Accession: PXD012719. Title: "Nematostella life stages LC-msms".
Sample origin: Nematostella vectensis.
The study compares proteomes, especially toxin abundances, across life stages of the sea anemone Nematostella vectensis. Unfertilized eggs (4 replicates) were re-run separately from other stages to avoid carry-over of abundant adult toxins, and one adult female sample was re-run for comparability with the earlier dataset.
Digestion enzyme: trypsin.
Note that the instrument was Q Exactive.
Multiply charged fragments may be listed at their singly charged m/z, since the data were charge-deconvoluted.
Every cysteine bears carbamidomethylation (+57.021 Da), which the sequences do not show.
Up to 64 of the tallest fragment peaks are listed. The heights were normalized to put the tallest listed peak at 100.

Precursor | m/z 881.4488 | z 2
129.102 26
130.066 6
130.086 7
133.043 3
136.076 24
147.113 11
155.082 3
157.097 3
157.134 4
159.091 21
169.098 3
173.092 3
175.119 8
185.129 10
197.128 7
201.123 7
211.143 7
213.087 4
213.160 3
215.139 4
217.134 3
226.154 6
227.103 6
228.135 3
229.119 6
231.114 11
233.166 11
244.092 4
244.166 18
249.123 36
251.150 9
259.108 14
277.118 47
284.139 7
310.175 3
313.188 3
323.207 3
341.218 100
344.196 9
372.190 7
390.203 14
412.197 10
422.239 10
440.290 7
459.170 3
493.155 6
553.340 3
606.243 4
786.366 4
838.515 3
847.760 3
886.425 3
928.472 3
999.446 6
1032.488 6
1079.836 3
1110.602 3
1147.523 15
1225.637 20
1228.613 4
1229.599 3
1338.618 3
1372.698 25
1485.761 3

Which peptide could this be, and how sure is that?
EFIFDDDLVEVVPPK
Assignment confidence: confident, 99%

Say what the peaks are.
129.102 -> y(1)-H2O, 130.086 -> y(1)-NH3, 147.113 -> y(1), 197.128 -> internal VP, 201.123 -> internal DL-CO, 213.160 -> internal LV, 226.154 -> y(2)-H2O, 229.119 -> internal DL, 244.166 -> y(2), 249.123 -> a(2), 259.108 -> b(2)-H2O, 277.118 -> b(2), 323.207 -> y(3)-H2O, 341.218 -> y(3), 372.190 -> b(3)-H2O, 390.203 -> b(3), 440.290 -> y(4), 459.170 -> internal DDDL, 493.155 -> internal FDDD, 1110.602 -> y(10), 1225.637 -> y(11), 1372.698 -> y(12)